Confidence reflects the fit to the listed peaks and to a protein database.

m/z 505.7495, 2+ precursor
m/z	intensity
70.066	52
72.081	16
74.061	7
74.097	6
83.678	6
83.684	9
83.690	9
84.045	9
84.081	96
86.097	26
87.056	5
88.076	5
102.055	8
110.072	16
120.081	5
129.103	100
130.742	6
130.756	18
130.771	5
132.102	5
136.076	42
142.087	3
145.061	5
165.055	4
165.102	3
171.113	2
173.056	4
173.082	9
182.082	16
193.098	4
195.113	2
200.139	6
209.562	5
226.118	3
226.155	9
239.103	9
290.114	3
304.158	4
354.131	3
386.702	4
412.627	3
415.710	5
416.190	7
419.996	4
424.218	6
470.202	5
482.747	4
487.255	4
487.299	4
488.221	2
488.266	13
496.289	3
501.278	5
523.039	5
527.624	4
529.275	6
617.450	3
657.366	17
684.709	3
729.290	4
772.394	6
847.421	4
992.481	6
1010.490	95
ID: GSDRIKDGY (firm)
Chemical formula: C42H67N13O16
Calculated mass: 1009.4829 Da
Precursor error: +1.6 ppm
Share of listed intensity explained: 44%
Bonds covered: 6 of 8
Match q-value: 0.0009
Taxon: Homo sapiens
Fragment ions: [(84.081, "Imm-K-NH3"), (86.097, "Imm-L/I"), (136.076, "Imm-Y"), (145.061, "b2"), (182.082, "y1"), (239.103, "y2"), (354.131, "y3"), (386.702, "b7++"), (416.190, "b4"), (501.278, "a5"), (529.275, "b5"), (657.366, "b6"), (772.394, "b7"), (1010.490, "precursor")]

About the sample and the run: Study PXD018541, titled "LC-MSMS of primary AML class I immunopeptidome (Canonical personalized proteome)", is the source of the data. The sample derives from Homo sapiens. Sample details: material: leukemic blasts; clinical group: acute myeloid leukemia; extract: MHC class I peptides. Digestion: none; peptides measured without protease treatment. The measurements were made on Q Exactive HF.